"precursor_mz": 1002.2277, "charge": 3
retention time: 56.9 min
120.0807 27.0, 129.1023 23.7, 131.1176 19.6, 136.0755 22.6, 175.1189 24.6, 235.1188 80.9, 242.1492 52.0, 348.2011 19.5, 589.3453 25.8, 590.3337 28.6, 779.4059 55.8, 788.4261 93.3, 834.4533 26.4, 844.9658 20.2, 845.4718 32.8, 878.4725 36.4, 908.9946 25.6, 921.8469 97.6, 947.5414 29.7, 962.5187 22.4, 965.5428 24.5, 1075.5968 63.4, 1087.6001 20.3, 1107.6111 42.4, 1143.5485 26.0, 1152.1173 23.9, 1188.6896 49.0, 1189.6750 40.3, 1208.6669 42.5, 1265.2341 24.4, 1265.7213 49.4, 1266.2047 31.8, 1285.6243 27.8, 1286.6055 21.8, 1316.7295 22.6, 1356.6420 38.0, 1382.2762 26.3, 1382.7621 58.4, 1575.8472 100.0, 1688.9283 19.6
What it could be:
1) LQPHLLEMLIQLPANSVTKVSIQFER (99%)
Molecular formula: C136H226N36O38S | Precursor error: +1.1 ppm | Matched intensity: 74% | Protein match: GPI-anchor transamidase component PIGT (PIGT, Q969N2) | Residues: 423-448 | Order not fixed by the main ion series: L1-Q2, P3-L5, P13-V17, T18-K19, S21-E25
Annotation: immonium F 120.0807, y(1) 175.1189, int. PH 235.1188, b(2) 242.1492, int. PHL 348.2011, b(5) 589.3453, int. PHLLE 590.3337, y(6) 779.4059, y(14)^2+ 788.4261, y(15)^2+ 844.9658, y(15)^2+ 13C 845.4718, y(7) 878.4725, y(16)^2+ 908.9946, y(24)^3+ 921.8469, b(8) 962.5187, y(17)^2+ 965.5428, b(9) 1075.5968, y(19)^2+ 1087.6001, y(9) 1107.6111, y(20)^2+ 1152.1173, b(10) 1188.6896, y(10)-NH3 1189.6750, y(21)^2+ 1208.6669, b(11) 1316.7295, y(24)^2+ 1382.2762, y(14) 1575.8472, y(15) 1688.9283

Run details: Sample: Homo sapiens. enzyme=trypsin. The technique used to fragment the peptides was HCD.